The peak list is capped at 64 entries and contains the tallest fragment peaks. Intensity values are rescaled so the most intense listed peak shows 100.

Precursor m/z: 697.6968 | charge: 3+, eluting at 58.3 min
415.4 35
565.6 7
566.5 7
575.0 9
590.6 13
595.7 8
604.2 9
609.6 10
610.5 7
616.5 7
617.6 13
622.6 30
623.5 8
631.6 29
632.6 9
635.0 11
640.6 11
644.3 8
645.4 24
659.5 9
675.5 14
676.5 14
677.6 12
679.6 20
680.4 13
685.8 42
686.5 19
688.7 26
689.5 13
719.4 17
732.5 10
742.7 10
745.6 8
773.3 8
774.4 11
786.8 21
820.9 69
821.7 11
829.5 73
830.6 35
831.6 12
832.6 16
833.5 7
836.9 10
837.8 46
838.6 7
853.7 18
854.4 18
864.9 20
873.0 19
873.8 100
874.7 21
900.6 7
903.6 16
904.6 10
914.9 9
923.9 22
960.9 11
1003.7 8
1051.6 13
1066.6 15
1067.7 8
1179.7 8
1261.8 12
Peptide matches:
* M[+15.9949]KTIGLLTSGGDAPGMNAAIR picked at isotope +1 [0.90]
Mods: oxidation on M1
Chemical formula: C87H152N26O29S2
Calculated mass: 2089.0660 Da
Backbone bonds with an ion: 6 of 20
Organism: Clostridioides difficile
Measured neutral mass: 2090.069 Da (M+1 peak)
Marked peaks:
- 675.5: y6
- 732.5: y7
- 829.5: y8
- 415.4: y8^2+
- 900.6: y9
- 565.6: y12^2+
- 659.5: y14^2+
- 773.3: b7
- 595.7: b12^2+
- 1261.8: b13
- 631.6: b13^2+
- 622.6: b13-H2O^2+
- 745.6: a7
- 830.6: y8 isotope

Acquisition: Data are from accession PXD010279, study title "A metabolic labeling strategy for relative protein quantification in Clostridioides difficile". Origin (species): Clostridioides difficile 630. Recorded for this sample: strain: 630Δerm; material: cells; extract: cytosolic protein fraction; medium: brain heart infusion (BHI) complex medium; time: late exponential phase; internal standard: 15N-labelled cells grown on 15N-CDCM. For digestion, trypsin was used. Tandem mass spectra were obtained on LTQ Orbitrap Velos by means of CID fragmentation. The fragment scans are low resolution (about ±0.5 m/z).